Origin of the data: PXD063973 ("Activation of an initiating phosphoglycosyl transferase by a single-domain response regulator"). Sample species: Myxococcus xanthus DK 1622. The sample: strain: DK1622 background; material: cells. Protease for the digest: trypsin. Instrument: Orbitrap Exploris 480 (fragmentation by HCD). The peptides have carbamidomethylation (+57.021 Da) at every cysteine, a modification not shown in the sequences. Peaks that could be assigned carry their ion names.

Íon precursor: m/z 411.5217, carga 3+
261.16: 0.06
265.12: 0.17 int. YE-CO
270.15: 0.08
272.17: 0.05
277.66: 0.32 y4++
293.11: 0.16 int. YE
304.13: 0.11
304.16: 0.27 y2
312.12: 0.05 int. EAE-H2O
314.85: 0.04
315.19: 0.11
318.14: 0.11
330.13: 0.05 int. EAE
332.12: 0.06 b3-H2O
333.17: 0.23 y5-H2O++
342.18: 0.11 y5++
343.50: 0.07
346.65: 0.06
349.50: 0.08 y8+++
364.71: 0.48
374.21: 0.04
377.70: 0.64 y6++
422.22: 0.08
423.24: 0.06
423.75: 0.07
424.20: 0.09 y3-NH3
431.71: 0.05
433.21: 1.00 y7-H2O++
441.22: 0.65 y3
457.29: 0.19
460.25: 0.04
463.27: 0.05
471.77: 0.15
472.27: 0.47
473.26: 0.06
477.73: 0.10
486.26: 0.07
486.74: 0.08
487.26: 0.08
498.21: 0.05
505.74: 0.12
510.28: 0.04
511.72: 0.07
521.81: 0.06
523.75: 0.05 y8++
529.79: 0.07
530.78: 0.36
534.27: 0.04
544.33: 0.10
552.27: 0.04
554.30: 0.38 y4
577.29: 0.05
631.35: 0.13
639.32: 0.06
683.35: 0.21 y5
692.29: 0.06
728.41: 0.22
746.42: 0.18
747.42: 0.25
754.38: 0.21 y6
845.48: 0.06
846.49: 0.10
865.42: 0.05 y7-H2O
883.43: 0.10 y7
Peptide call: EGYEAEIHER
ID confidence: 99%
Monoisotopic mass: 1231.5469 Da
Precursor error: -3.0 ppm
Protein: Replication-associated recombination protein A (MXAN_2846, Q1D8G6)
Residues: 421-430
Observed mass: 1231.543 Da
Order taken from the database: E1-G2, E9-R10